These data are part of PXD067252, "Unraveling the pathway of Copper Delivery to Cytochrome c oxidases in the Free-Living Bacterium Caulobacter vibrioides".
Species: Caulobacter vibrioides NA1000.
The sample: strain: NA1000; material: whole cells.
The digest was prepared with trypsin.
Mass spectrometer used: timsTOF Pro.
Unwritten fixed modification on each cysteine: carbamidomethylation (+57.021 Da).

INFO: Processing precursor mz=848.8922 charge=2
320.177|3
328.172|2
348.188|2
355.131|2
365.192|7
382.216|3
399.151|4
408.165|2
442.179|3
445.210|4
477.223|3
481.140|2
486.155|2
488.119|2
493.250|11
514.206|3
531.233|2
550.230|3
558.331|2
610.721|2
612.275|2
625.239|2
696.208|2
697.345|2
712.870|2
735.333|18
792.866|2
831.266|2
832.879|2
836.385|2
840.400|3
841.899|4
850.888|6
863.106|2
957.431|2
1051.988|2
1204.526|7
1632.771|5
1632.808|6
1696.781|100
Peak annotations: y11 1204.526, y13 2+ 735.333, b3 365.192, b4 493.250, prec 1696.781
Peptide call: LNHQPAQM[Oxidation]SGGEQQR
Confidence: 60%